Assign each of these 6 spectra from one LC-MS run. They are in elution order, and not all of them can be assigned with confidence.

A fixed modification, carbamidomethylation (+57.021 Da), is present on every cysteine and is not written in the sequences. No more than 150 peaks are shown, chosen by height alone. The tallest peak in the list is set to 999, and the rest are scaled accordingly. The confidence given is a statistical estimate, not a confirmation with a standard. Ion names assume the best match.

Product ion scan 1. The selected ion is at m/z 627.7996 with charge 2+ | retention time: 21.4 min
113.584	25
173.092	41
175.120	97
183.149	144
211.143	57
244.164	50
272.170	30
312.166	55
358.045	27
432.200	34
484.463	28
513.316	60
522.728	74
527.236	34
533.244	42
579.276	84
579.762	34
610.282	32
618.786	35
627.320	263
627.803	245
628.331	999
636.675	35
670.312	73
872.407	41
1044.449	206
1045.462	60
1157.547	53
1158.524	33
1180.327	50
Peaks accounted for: 175.12 = y1 +R, 272.17 = y2 +P, 432.20 = y3 +C, 533.24 = y4 +T, 670.31 = y5 +H, 872.41 = y7 +TT, 1044.45 = y9 +GD, 522.73 = y9++, 1157.55 = y10 +L, 579.28 = y10++, 211.14 = b2 +PL, 183.15 = a2, 618.79 = precursor-H2O++
Sequence: PLGDTTHTCPR [confident, 99%]
Bonds covered: 8 of 10
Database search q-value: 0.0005
From protein: Immunoglobulin heavy constant gamma 3 (IGHG3, P01860)
Protein's organism: Homo sapiens

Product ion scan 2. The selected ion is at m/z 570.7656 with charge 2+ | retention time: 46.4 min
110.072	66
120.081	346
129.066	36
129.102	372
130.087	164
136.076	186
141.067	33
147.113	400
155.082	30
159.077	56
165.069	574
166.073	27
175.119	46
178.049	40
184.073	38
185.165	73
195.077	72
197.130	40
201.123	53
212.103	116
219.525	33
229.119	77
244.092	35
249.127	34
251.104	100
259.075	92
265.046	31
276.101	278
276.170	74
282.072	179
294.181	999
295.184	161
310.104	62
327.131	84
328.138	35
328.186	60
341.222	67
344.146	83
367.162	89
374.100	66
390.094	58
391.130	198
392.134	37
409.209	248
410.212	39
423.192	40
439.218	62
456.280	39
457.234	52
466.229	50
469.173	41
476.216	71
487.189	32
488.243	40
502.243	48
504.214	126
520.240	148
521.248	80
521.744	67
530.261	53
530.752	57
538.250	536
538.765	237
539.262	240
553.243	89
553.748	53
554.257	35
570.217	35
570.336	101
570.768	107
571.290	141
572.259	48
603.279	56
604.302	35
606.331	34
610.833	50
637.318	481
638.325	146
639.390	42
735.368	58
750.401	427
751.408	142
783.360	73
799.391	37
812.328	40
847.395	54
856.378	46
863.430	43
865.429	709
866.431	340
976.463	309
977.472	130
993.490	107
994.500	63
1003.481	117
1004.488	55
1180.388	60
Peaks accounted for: 147.11 = y1 +K, 294.18 = y2 +F, 409.21 = y3 +D, 538.25 = y4 +E, 637.32 = y5 +V, 750.40 = y6 +L, 865.43 = y7 +D, 993.49 = y8 +Q, 276.10 = b2 +M(ox)Q, 391.13 = b3 +D, 504.21 = b4 +L, 603.28 = b5 +V, 129.10 = y1-H2O, 130.09 = y1-NH3, 276.17 = y2-H2O, 520.24 = y4-H2O, 976.46 = y8-NH3, 488.24 = y8-H2O++, 212.10 = b2-CH4SO, 259.08 = b2-NH3, 327.13 = b3-CH4SO, 374.10 = b3-NH3, 487.19 = b4-NH3, 476.22 = a4, 538.77 = precursor-CH4SO++, 570.77 = precursor++, 201.12 = internal-DL-CO, 229.12 = internal-DL, 244.09 = internal-QD, 328.19 = internal-DLV, 344.15 = internal-VED, 120.08 = F immonium, 295.18 = y2 13C, 392.13 = b3 13C, 410.21 = y3 13C, 521.25 = y4-H2O 13C, 539.26 = precursor-CH4SO++ 13C, 638.33 = y5 13C, 751.41 = y6 13C, 866.43 = y7 13C, 977.47 = y8-NH3 13C, 994.50 = y8 13C
Sequence: M(ox)QDLVEDFK [confident, 99%]
Bonds covered: 8 of 8
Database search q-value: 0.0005

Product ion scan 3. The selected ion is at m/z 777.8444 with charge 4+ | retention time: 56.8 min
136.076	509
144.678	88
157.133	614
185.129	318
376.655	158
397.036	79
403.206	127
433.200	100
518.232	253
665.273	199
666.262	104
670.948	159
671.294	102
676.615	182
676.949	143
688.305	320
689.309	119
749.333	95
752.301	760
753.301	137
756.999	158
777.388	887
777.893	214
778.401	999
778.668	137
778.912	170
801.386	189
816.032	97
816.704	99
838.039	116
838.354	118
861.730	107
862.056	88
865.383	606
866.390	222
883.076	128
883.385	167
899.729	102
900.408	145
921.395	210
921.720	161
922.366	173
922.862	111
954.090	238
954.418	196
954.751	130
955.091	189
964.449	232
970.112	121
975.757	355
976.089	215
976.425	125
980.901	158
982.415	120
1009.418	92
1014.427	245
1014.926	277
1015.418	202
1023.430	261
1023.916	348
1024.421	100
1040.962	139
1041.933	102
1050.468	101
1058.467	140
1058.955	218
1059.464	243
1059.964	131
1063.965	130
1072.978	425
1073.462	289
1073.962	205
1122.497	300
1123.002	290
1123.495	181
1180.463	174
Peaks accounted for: 403.21 = y3 +NNR, 518.23 = y4 +D, 665.27 = y5 +M(ox), 752.30 = y6 +S, 376.66 = y6++, 865.38 = y7 +L, 433.20 = y7++, 964.45 = y8 +V, 1023.43 = b18++, 1122.50 = b20++ +VV, 688.31 = y6-CH4SO, 801.39 = y7-CH4SO, 1014.43 = b18-H2O++, 1063.97 = b19-H2O++, 136.08 = Y immonium, 689.31 = y6-CH4SO 13C, 753.30 = y6 13C, 866.39 = y7 13C, 1014.93 = b18-H2O++ 13C, 1123.00 = b20++ 13C, 1123.50 = b20++ 13C2
Sequence: TLYDAELSQMQSHISDTSVVLSM(ox)DNNR with a calcium ion in place of two protons (+37.947 Da); the site is not settled [possible, 40%]

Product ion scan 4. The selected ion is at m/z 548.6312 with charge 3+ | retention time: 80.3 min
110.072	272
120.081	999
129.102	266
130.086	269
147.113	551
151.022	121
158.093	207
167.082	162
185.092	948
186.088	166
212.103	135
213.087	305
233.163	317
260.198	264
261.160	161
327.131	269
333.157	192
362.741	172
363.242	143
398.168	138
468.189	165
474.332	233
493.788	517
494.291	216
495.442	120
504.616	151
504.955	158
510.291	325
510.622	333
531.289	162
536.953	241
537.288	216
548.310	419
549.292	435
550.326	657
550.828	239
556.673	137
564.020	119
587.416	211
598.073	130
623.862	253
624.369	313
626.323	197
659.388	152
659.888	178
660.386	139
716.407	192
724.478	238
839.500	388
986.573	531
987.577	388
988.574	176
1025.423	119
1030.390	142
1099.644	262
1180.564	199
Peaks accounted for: 147.11 = y1 +K, 260.20 = y2 +L, 474.33 = y4 +LT, 587.42 = y5 +L, 724.48 = y6 +H, 362.74 = y6++, 839.50 = y7 +D, 986.57 = y8 +F, 493.79 = y8++, 1099.64 = y9 +L, 550.33 = y9++, 623.86 = y10++ +F, 659.39 = y11++ +A, 716.41 = y12++ +N, 510.29 = y13+++ +P, 213.09 = b2 +DP, 327.13 = b3 +N, 398.17 = b4 +A, 129.10 = y1-H2O, 130.09 = y1-NH3, 185.09 = a2, 158.09 = internal-NA-CO, 186.09 = internal-NA, 212.10 = internal-PN, 233.16 = internal-FL-CO, 261.16 = internal-FL, 333.16 = internal-NAF, 110.07 = H immonium, 120.08 = F immonium, 363.24 = y6++ 13C, 494.29 = y8++ 13C, 510.62 = y13+++ 13C, 550.83 = y9++ 13C, 624.37 = y10++ 13C, 659.89 = y11++ 13C, 660.39 = y11++ 13C2, 987.58 = y8 13C, 988.57 = y8 13C2
Sequence: DPNAFLFDHLLTLK [confident, 99%]
Bonds covered: 12 of 13
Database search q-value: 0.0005
From protein: Eukaryotic translation initiation factor 3 subunit M (EIF3M, Q7L2H7)
Protein's organism: Homo sapiens

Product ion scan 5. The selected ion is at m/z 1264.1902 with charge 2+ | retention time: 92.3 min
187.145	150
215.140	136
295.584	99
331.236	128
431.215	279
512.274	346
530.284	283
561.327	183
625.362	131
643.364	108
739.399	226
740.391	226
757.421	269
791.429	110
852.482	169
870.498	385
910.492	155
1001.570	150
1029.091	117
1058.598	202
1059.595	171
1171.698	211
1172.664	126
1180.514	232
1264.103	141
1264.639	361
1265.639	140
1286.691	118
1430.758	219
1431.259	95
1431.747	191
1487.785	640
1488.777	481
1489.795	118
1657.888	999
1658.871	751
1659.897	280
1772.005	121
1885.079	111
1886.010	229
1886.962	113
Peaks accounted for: 331.24 = y3 +ALK, 561.33 = y5 +TE, 791.43 = y7 +MV, 1001.57 = y9 +PL, 1058.60 = y10 +G, 1171.70 = y11 +L, 1286.69 = y12 +D, 1430.76 = y14 +GS, 1487.79 = y15 +G, 1657.89 = y17 +GI, 215.14 = b2 +TI, 431.22 = b4 +TD, 530.28 = b5 +V, 643.36 = b6 +I, 757.42 = b7 +N, 870.50 = b8 +I, 512.27 = b5-H2O, 625.36 = b6-H2O, 739.40 = b7-H2O, 740.39 = b7-NH3, 852.48 = b8-H2O, 910.49 = b9-NH3, 187.15 = a2, 1059.60 = y10 13C, 1488.78 = y15 13C
Sequence: TITDVINIGIGGSDLGPLMVTEALK [confident, 99%]
Bonds covered: 15 of 24
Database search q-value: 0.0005
From protein: Glucose-6-phosphate isomerase (GPI, P06744)
Protein's organism: Homo sapiens

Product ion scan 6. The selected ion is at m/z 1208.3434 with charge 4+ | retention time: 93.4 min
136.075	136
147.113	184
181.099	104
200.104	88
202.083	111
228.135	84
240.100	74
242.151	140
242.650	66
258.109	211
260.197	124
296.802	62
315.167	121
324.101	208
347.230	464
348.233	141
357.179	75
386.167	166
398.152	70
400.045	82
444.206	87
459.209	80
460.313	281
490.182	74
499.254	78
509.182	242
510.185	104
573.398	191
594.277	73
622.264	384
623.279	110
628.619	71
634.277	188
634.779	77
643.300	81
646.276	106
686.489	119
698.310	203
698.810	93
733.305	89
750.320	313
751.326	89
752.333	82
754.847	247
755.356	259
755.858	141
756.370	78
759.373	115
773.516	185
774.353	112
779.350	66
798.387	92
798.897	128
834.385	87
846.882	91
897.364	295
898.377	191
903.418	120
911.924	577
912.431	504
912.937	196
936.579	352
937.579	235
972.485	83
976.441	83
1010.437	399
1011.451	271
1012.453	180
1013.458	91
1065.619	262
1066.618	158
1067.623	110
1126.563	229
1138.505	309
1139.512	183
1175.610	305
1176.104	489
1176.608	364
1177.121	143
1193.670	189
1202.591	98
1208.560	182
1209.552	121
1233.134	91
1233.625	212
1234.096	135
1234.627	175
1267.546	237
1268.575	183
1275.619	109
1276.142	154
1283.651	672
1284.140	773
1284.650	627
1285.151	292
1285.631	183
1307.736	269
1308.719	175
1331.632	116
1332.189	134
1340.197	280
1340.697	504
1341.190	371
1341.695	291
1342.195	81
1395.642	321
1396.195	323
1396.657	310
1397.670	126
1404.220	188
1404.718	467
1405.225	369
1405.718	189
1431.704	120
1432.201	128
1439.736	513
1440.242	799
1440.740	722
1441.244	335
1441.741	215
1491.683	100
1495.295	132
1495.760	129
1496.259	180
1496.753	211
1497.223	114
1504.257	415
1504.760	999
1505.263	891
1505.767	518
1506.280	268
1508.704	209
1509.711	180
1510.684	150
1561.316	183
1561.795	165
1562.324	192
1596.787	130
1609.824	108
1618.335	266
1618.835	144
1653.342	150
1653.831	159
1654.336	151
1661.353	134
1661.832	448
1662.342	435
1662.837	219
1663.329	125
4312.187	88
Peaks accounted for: 147.11 = y1 +K, 260.20 = y2 +I, 347.23 = y3 +S, 460.31 = y4 +L, 573.40 = y5 +L, 686.49 = y6 +L, 773.52 = y7 +S, 936.58 = y8 +Y, 1065.62 = y9 +E, 1193.67 = y10 +Q, 1307.74 = y11 +N, 1175.61 = y19++, 1233.13 = y20++ +D, 1283.65 = y21++ +T, 1340.20 = y22++ +I, 1404.22 = y23++ +Q, 1439.74 = y24++ +A, 1504.26 = y25++ +E, 1661.35 = y28++ +SNL, 324.10 = b2 +YC, 509.18 = b4 +GQ, 622.26 = b5 +L, 750.32 = b6 +Q, 897.36 = b7 +M(ox), 1010.44 = b8 +I, 1138.51 = b9 +Q, 1267.55 = b10 +E, 1508.70 = b12 +QI, 1495.76 = y25-NH3++, 733.31 = b6-NH3, 1491.68 = b12-NH3, 200.10 = internal-AQ, 202.08 = internal-SN, 228.14 = internal-NL, 240.10 = internal-QE-H2O, 242.15 = internal-QL, 258.11 = internal-QE, 315.17 = internal-ISN, 357.18 = internal-NLE, 386.17 = internal-QEQ, 444.21 = internal-SNLE, 499.25 = internal-IQEQ, 136.08 = Y immonium, 348.23 = y3 13C, 510.19 = b4 13C, 751.33 = b6 13C, 752.33 = b6 13C2, 937.58 = y8 13C, 1066.62 = y9 13C, 1067.62 = y9 13C2, 1139.51 = b9 13C, 1176.10 = y19++ 13C, 1176.61 = y19++ 13C2, 1340.70 = y22++ 13C, 1341.19 = y22++ 13C2, 1341.70 = y22++ 13C3, 1404.72 = y23++ 13C, 1405.23 = y23++ 13C2, 1405.72 = y23++ 13C3, 1440.24 = y24++ 13C, 1440.74 = y24++ 13C2, 1441.24 = y24++ 13C3, 1496.26 = y25-NH3++ 13C, 1496.75 = y25-NH3++ 13C2, 1504.76 = y25++ 13C, 1505.26 = y25++ 13C2, 1505.77 = y25++ 13C3, 1509.71 = b12 13C
Sequence: YCGQLQM(ox)IQEQISNLEAQITDVRQEIECQNQEYSLLLSIK picked at isotope +1 [probable, 85%]
Bonds covered: 27 of 39
From protein: Keratin, type I cytoskeletal 9 (KRT9, P35527)
Protein's organism: Homo sapiens

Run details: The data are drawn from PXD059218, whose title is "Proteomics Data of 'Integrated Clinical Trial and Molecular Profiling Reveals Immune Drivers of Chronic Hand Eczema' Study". This sample is of Homo sapiens origin. Protease for the digest: trypsin. MS/MS on Orbitrap Exploris 480, fragmentation by HCD.